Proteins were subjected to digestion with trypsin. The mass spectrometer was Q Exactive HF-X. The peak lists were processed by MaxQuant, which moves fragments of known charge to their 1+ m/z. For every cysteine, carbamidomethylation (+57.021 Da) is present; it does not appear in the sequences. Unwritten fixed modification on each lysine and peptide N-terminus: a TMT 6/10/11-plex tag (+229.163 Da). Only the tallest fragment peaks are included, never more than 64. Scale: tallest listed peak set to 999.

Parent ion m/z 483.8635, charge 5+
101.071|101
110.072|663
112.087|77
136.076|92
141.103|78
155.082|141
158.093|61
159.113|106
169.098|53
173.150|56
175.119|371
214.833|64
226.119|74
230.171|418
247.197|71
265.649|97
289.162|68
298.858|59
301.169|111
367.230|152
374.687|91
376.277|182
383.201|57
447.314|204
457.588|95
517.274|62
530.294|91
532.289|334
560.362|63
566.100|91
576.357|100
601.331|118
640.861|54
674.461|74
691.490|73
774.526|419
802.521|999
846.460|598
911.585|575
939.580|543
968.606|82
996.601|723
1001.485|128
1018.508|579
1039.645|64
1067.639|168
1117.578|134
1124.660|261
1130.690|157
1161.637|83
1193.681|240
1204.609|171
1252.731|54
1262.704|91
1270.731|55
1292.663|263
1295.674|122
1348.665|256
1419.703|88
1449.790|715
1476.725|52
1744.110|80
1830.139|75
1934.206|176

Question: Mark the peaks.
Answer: 175.119 = y1, 532.289 = y4, 846.460 = y7, 1018.508 = y9, 1117.578 = y10, 1204.609 = y11, 1348.665 = y13, 1419.703 = y14, 1476.725 = y15, 674.461 = b2, 802.521 = b3, 939.580 = b4, 996.601 = b5, 1067.639 = b6, 1124.660 = b7, 158.093 = y1-NH3, 1001.485 = y9-NH3, 1193.681 = b8-H2O, 640.861 = b9-H2O²⁺, 774.526 = a3, 911.585 = a4, 968.606 = a5, 1039.645 = a6, 101.071 = imm(Q), 110.072 = imm(H), 112.087 = imm(R-NH3), 136.076 = imm(Y), 230.171 = whole tag

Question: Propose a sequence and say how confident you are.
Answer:
  KSQHGAGSSVGDASRPPYR, 99%

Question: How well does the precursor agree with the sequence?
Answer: Expected m/z 483.8637; deviation -0.4 ppm.

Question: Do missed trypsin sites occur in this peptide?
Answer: Cleavage did not occur after K1; the total is 1.